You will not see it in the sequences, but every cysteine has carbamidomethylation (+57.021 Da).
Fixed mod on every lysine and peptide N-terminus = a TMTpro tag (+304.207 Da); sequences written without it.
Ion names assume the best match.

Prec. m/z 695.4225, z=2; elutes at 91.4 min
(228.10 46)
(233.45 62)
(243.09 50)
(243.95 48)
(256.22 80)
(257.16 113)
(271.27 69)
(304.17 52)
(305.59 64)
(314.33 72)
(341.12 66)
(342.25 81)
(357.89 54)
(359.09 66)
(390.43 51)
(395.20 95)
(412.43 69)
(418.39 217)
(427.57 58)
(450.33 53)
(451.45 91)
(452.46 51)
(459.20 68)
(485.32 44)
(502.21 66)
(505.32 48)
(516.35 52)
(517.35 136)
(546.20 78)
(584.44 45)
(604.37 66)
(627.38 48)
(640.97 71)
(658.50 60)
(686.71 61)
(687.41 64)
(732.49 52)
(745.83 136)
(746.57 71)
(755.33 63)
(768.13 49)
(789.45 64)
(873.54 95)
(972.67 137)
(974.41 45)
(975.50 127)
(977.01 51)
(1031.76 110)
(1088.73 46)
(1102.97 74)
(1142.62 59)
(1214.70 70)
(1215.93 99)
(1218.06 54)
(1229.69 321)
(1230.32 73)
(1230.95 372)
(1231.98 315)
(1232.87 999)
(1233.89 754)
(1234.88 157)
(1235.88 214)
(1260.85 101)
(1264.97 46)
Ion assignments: 658.50 (y6), 873.54 (y8 +SQ), 972.67 (y9 +V), 418.39 (b1 +L), 517.35 (b2 +V), 604.37 (b3 +S), 732.49 (b4 +Q), 789.45 (b5 +G), 1031.76 (b7 +LE), 1215.93 (b9 +AL), 271.27 (y2-NH3), 342.25 (y3-NH3), 584.44 (y5-NH3), 390.43 (a1), 686.71 (p-H2O(2+))
First choice: LVSQGLEALR
Est. probability: 0.99
Modifications: only the fixed ones
Elemental formula: C55[13C]7H109N15[15N]2O18
Calculated mass: 1388.8312 Da
Error: -0.5 ppm
Protein's organism: Homo sapiens
Order taken from the database: L6-E7, A8-L9

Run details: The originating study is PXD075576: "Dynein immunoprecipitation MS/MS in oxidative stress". Organism: Homo sapiens. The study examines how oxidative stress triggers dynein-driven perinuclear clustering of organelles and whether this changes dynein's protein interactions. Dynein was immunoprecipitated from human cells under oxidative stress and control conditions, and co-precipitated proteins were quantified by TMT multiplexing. The proteins were cleaved with trypsin. For these measurements the instrument was Orbitrap Eclipse and fragmentation was done by HCD. MS2 resolution: low (0.5 m/z tolerance).